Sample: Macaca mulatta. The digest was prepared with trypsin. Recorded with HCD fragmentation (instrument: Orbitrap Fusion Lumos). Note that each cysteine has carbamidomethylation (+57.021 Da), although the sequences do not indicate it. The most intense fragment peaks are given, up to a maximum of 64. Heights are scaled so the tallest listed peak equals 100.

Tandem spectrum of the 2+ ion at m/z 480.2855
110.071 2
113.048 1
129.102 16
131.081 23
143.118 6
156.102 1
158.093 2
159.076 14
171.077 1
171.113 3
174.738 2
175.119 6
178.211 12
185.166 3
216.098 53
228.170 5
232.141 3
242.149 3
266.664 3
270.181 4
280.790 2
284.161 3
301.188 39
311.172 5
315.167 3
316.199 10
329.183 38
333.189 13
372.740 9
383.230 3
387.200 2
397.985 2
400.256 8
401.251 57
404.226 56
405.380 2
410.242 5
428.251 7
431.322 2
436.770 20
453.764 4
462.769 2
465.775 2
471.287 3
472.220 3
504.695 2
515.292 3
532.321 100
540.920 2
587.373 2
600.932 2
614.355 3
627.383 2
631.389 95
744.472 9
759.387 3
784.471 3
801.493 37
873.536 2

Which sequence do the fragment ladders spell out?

The 2+ precursor ion, m/z 480.2855, has neutral mass 958.556 Da.

Start at 19.018 (water plus a proton) and follow the y series from the C-terminus:
y1 175.119: +156.101 = R
y2 232.141: +57.022 = G
y3 333.189: +101.048 = T
y4 404.226: +71.037 = A
y5 532.321: +128.095 = K
y6 631.389: +99.068 = V
y7 744.472: +113.083 = L/I
y8 801.493: +57.021 = G
Last y ion to whole peptide (MH+): 158.07 = a gap that could be A + S, or G + T

b series, read from the N-terminus, beginning at a proton (1.007):
b2 159.076: +158.069 = a gap that could be A + S, or G + T
b3 216.098: +57.022 = G
b4 329.183: +113.085 = L/I
b5 428.251: +99.068 = V
b7 627.383: +199.132 = a gap that could be A + K
Gap between the last b ion and the whole peptide (MH+, less water): 314.17 = a gap that could be K + W

So far the sequence reads [158.069 Da]GLVKATGR, with masses in place of the unread parts. I and L are not distinguished.

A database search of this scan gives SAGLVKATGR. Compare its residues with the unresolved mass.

158.069 Da is SA, whose residues add up to 158.069.
Its calculated mass is 958.556 Da, and the precursor gives 958.556.

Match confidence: 0.99
Fragment assignments:
175.119 → y1
232.141 → y2
333.189 → y3
404.226 → y4
532.321 → y5
266.664 → y5^2
631.389 → y6
316.199 → y6^2
744.472 → y7
372.740 → y7^2
801.493 → y8
401.251 → y8^2
436.770 → y9^2
159.076 → b2
216.098 → b3
329.183 → b4
428.251 → b5
627.383 → b7
158.093 → y1-NH3
387.200 → y4-NH3
515.292 → y5-NH3
784.471 → y8-NH3
311.172 → b4-H2O
410.242 → b5-H2O
131.081 → a2
301.188 → a4
400.256 → a5
143.118 → GL-CO internal
171.113 → GL internal
228.170 → VK internal
242.149 → AGL internal
270.181 → GLV internal